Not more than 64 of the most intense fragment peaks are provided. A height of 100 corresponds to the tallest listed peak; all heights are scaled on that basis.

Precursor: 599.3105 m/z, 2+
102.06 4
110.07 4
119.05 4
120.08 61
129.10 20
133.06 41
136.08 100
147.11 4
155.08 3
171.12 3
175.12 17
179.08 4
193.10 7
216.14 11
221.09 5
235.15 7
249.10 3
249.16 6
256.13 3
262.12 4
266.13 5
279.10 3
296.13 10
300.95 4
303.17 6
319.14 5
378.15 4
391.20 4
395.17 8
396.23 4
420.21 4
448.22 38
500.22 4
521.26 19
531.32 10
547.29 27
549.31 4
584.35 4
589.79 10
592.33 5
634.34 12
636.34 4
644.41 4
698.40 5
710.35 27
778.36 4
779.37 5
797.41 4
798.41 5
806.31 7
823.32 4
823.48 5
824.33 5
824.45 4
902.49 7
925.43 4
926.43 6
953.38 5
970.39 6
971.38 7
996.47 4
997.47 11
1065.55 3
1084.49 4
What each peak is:
133.06,y1
296.13,y2
500.22,y4
216.14,b2
303.17,b3
584.35,b6
698.40,b7
902.49,b9
1065.55,b10
279.10,y2-NH3
256.13,int. SPA
319.14,int. NFG
396.23,int. PALN
120.08,F immonium
136.08,Y immonium
Possible identities:
1. SKSPALNFGYN (0.90)
PTMs: none | Error: +19.9 ppm | Intensity explained: 42% | Protein: Small ribosomal subunit protein uS12 (rpsL, A0AB35G0L6) | Location: 19-29 | Species: Leuconostoc gelidum | Termini: one end was not made by the enzyme

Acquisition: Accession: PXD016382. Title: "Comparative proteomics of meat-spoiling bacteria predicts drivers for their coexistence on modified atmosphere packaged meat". The sample: material: bacterial cells; medium: meat simulation medium; time: exponential growth phase. The proteins were cleaved with trypsin. Acquired on Q Exactive HF-X with HCD.